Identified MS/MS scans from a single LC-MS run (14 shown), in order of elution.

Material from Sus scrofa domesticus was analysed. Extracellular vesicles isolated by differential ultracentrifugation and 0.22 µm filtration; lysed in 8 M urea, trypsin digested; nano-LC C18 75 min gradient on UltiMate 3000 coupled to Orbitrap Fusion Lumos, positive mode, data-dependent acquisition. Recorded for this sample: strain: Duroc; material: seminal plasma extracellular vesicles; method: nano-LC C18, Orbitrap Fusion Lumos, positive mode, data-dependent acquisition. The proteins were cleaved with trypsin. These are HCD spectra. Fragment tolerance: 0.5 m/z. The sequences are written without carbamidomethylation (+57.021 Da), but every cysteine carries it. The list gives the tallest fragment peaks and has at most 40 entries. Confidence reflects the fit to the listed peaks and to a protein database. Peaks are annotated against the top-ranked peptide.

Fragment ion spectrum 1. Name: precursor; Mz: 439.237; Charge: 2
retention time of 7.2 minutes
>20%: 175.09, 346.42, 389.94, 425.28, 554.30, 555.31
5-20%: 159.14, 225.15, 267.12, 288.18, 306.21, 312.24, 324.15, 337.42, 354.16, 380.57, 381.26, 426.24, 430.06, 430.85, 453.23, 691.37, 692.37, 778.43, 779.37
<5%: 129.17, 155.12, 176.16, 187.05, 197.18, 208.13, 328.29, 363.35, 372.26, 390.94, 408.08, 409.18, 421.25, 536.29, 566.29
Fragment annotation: a2 = 159.14 | y1 = 175.09 | b2 = 187.05 | b3-H2O = 306.21 | y2 = 312.24 | b3 = 324.15 | y5^2 = 346.42 | y6^2 = 389.94 | y3 = 425.28 | y3 13C = 426.24 | prec-H2O^2 = 430.06 | b4 = 453.23 | y4-H2O = 536.29 | y4 = 554.30 | y4 13C = 555.31 | b5 = 566.29 | y5 = 691.37 | y6 = 778.43
Potential peptides: {"VSHELHR": "confident, 99%"}
Chemical formula: C37H60N14O11

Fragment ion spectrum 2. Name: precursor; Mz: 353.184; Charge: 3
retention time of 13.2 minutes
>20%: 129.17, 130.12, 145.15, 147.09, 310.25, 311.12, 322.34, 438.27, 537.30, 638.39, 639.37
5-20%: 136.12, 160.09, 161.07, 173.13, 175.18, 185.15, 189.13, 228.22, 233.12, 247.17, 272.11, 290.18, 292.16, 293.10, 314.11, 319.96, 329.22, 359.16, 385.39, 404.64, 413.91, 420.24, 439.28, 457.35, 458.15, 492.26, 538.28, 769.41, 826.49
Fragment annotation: y1-H2O = 129.17 | Y immonium = 136.12 | b2 = 145.15 | y1 = 147.09 | y2-H2O = 292.16 | y2 = 310.25 | y5^2 = 319.96 | y6^2 = 385.39 | y7^2 = 413.91 | b5 or y3-H2O = 420.24 | y3 = 438.27 | y3 13C = 439.28 | y8^2 = 457.35 | y4 = 537.30 | y4 13C = 538.28 | y5 = 638.39 | y5 13C = 639.37 | y6 = 769.41 | y7 = 826.49
Potential peptides: {"GSSGMTVKYK": "confident, 99%"}
Chemical formula: C45H76N12O15S

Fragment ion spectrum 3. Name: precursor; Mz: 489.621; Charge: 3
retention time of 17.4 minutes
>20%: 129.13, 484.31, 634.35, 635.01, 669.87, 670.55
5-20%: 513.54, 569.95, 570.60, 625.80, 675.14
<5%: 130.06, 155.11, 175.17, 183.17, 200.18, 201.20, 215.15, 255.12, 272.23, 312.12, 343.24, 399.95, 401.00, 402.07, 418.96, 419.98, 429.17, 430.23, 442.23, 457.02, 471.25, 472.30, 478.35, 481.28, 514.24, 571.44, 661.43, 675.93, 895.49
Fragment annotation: y1 = 175.17 | b2-NH3 = 183.17 | b2 = 200.18 | y2 = 272.23 | b3-NH3 = 312.12 | y3 = 343.24 | y7^2 = 399.95 | y8^2 = 457.02 | y9^2 or b9^2 = 513.54 | y10^2 = 569.95 | y11^2 = 634.35 | y12^2 = 669.87
Potential peptides: {"KAEIINAREVAPR": "confident, 99%"}
Chemical formula: C63H111N21O19

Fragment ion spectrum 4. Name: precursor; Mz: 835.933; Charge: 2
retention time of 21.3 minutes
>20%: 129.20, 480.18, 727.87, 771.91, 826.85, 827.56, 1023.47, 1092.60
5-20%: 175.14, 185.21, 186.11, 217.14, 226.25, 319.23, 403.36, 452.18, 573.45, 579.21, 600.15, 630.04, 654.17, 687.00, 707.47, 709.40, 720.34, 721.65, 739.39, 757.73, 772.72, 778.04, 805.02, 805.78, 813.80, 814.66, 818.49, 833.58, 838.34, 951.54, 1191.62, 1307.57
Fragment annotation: y4 = 403.36 | a4 = 452.18 | b4 = 480.18 | b5 = 579.21 | y7 = 720.34 | b6 = 739.39 | prec-H2O^2 = 826.85 | y8 = 833.58 | b7 = 838.34 | b8 = 951.54 | y10 = 1092.60 | y11 = 1191.62 | b12-H2O = 1307.57
Potential peptides: {"DLNHVCVISETGKAK": "confident, 99%"}
Chemical formula: C70H119N21O24S
From protein: Hypoxanthine-guanine phosphoribosyltransferase (HPRT1, Q45FY6)

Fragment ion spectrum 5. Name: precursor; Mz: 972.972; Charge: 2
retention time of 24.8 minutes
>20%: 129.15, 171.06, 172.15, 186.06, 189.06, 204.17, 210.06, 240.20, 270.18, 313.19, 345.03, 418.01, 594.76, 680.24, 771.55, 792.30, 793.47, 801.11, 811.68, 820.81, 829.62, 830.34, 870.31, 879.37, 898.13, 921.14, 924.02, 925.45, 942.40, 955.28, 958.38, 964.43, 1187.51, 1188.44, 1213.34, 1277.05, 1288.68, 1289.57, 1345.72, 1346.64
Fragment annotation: b2-H2O = 171.06 | b2 = 189.06 | b3-H2O = 270.18 | b4 = 345.03 | y10^2 = 594.76 | y5 = 680.24 | y15^2 = 801.11 | y16^2 = 829.62 | y17^2 = 879.37 | y7 = 958.38 | y10 = 1187.51 | y10 13C = 1188.44 | y11 = 1288.68 | y11 13C = 1289.57 | y12 = 1345.72 | y12 13C = 1346.64
Potential peptides: {"STVGPGTGTGTAYDRKDYV": "fairly confident, 90%"}
Chemical formula: C83H129N23O31
From protein: Claudin (CLDN3, C3VPJ5)

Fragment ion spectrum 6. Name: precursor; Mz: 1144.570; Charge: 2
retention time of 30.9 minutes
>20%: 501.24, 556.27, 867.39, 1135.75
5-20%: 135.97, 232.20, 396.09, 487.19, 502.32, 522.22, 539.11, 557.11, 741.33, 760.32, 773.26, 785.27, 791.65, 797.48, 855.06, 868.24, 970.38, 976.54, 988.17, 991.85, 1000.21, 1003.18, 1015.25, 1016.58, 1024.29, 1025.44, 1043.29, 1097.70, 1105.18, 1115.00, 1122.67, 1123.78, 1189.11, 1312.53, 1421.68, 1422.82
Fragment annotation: y2 = 232.20 | y5 = 501.24 | y5 13C = 502.32 | b6-NH3 = 539.11 | b6 = 556.27 | b6 13C = 557.11 | y7-NH3 = 760.32 | b9 = 867.39 | b9 13C = 868.24 | y9 = 976.54 | b11 = 1025.44 | y20-H2O^2 = 1043.29 | prec-H2O^2 = 1135.75 | b14 = 1312.53 | y14 = 1421.68 | y14 13C = 1422.82
Potential peptides: {"GGARVDPVDASGTEKAFEPATGR": "fairly confident, 90%"}
Chemical formula: C96H154N30O35
From protein: 4-trimethylaminobutyraldehyde dehydrogenase (ALDH9A1, Q29228)

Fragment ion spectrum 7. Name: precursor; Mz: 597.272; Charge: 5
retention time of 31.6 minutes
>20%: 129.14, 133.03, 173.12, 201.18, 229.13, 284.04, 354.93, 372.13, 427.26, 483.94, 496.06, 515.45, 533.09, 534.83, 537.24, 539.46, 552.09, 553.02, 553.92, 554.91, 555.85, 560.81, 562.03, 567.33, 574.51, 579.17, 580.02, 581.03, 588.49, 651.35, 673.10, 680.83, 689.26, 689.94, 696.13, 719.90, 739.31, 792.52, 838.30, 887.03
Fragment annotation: a2 = 201.18 | b2 = 229.13 | y8^2 or b9^2 = 483.94 | y16^3 or b17^3 = 673.10 | y12^2 = 739.31 | y7 = 838.30
Potential peptides: {"VEPGPEDELHDQCVPWKKNACCSAR": "fairly confident, 90%"}
Chemical formula: C124H192N38O42S3

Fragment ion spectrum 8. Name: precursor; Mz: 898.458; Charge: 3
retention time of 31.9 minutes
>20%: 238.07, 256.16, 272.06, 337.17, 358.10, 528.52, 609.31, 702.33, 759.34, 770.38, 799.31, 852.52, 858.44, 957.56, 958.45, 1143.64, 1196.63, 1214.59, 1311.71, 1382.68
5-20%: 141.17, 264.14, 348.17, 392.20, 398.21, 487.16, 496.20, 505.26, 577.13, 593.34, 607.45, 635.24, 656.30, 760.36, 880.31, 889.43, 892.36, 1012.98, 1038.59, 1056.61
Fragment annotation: y2 = 272.06 | b5-H2O = 398.21 | y4 = 487.16 | b15^2 or y14^2 = 656.30 | y7 = 702.33 | y8 = 759.34 | y8 13C = 760.36 | b9 = 799.31 | y9 = 858.44 | prec-H2O^3 = 892.36 | y10 = 957.56 | y10 13C = 958.45 | y11 = 1056.61 | y12 = 1143.64 | y13-H2O or b14-H2O = 1196.63 | b14 or y13 = 1214.59 | y14 = 1311.71 | y15 or b16 = 1382.68
Potential peptides: {"[+42.0106]-ASGSAGKPTGEAASPAPASVVVGGASSQPR": "fairly confident, 90%"}
Chemical formula: C112H185N35O42
From protein: Talin rod domain-containing protein 1 (TLNRD1, A0A286ZYJ5)

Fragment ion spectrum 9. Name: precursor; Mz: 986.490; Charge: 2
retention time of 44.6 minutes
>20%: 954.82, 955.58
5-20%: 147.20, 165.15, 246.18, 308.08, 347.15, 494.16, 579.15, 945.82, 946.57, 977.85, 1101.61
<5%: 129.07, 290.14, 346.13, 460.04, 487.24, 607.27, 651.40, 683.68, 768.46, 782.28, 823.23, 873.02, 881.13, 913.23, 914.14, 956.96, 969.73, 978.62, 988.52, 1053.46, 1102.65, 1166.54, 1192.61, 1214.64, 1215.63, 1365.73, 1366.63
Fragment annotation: y1-H2O = 129.07 | y1 = 147.20 | y2 = 246.18 | b2-H2O = 290.14 | b2 = 308.08 | y3 = 347.15 | b5 = 607.27 | y15^2 = 768.46 | y8 = 782.28 | y13 = 1365.73
Potential peptides: {"FCEGLSILNRGSSGM[+15.9949]TVK": "fairly confident, 90%"}
Chemical formula: C82H138N24O28S2

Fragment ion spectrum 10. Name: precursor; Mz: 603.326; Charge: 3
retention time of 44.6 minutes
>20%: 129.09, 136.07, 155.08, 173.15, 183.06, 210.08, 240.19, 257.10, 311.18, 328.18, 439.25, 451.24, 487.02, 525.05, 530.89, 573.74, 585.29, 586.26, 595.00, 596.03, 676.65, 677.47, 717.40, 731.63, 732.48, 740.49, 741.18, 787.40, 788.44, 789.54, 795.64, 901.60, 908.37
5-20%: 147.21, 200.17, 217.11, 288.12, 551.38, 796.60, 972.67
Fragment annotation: y1-H2O = 129.09 | Y immonium = 136.07 | y1 = 147.21 | a2 = 173.15 | b2-H2O = 183.06 | b4-H2O = 439.25 | y8^2 or y12^3 = 451.24 | y9^2 = 487.02 | y10^2 = 551.38 | y11^2 = 595.00 | y12^2 = 676.65 | y6 = 717.40 | y13^2 = 740.49 | y7 = 788.44 | y7 13C = 789.54 | y8 = 901.60 | y9 = 972.67
Potential peptides: {"EAQQYSEALASTRILK": "confident, 99%"}
Chemical formula: C78H130N22O27
From protein: Golgi-associated plant pathogenesis-related protein 1 (GLIPR2, A0A5G2QSD6)

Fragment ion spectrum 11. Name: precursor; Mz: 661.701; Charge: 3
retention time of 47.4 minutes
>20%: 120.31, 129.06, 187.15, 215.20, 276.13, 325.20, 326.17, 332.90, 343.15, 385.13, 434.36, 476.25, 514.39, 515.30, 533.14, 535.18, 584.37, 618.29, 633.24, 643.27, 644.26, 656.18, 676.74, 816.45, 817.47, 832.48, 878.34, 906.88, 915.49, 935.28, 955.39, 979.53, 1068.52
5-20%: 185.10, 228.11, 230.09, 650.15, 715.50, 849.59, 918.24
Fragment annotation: y1-H2O = 129.06 | b4 = 385.13 | b10^2 = 535.18 | y5 = 584.37 | y6 = 715.50 | y7 = 816.45 | y7 13C = 817.47 | y15^2 = 849.59 | y16^2 = 906.88 | y8 = 915.49 | y17^2 = 935.28 | b9 = 955.39 | b10 = 1068.52
Potential peptides: {"NGNVLREGDLVTMPRLAK": "confident, 99%"}
Chemical formula: C84H147N27O26S

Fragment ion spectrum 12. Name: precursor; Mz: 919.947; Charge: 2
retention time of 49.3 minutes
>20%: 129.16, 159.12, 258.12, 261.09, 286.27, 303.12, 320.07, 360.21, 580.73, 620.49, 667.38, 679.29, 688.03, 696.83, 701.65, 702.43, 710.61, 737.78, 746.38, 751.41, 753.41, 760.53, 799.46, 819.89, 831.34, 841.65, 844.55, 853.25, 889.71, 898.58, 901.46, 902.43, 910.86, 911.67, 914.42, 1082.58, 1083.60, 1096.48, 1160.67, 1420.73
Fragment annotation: W immonium = 159.12 | y2 = 320.07 | b10^2 = 580.73 | b11-H2O^2 = 620.49 | y5 = 679.29 | b13^2 = 760.53 | b14-H2O^2 = 844.55 | b14^2 = 853.25 | prec-H2O^2 = 910.86 | y8 = 1096.48 | b10 = 1160.67 | b12 = 1420.73
Potential peptides: {"EGKNSQVFRNPYVWD": "fairly confident, 90%"}
Chemical formula: C83H119N23O25

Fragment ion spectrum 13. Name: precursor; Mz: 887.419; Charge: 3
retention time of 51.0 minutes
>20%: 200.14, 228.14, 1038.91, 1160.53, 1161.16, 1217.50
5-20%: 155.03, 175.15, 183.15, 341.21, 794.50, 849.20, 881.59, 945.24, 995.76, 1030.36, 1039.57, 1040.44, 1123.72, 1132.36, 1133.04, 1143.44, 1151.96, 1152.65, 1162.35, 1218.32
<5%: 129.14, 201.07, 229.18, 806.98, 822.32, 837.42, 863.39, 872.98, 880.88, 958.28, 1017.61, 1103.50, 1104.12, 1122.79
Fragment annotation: y1 = 175.15 | a2 = 200.14 | b2 = 228.14 | b3 = 341.21 | b16^2 = 822.32 | y13^2 = 837.42 | y14^2 = 880.88 | y16^2 = 945.24 | y17^2 = 995.76 | y8 = 1017.61 | y18^2 = 1038.91 | y19^2 = 1103.50 | y20^2 = 1132.36 | y21-NH3^2 or y21-H2O^2 = 1151.96 | y21^2 = 1160.53 | y22^2 = 1217.50
Potential peptides: {"NLIGGESTGASFSCFDEINSRKDR": "fairly confident, 90%"}
Chemical formula: C110H174N34O41S

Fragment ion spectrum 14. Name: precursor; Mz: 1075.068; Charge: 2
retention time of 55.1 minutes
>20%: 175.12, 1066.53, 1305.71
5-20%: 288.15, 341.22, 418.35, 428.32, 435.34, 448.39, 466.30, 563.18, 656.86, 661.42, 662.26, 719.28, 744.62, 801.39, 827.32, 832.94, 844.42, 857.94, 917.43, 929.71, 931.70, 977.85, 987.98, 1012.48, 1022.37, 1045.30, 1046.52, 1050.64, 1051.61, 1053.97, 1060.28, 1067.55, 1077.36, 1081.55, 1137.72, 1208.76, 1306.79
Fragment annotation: y1 = 175.12 | y2 = 288.15 | y3-NH3 = 418.35 | y3 = 435.34 | b3 = 448.39 | b4 = 563.18 | y5 = 661.42 | y5 13C = 662.26 | b14^2 = 801.39 | b7-NH3 = 827.32 | b7 = 844.42 | b15^2 = 857.94 | y16^2 = 929.71 | b16^2 = 931.70 | b17^2 = 987.98 | b9 = 1012.48 | y8 = 1050.64 | y8 13C = 1051.61 | prec-H2O^2 = 1066.53 | b10-H2O = 1081.55 | y9 = 1137.72 | y10 = 1208.76 | y11 = 1305.71 | y11 13C = 1306.79
Potential peptides: {"YKRDSGHPASPYEIIFLR": "confident, 99%"}
Chemical formula: C99H149N27O27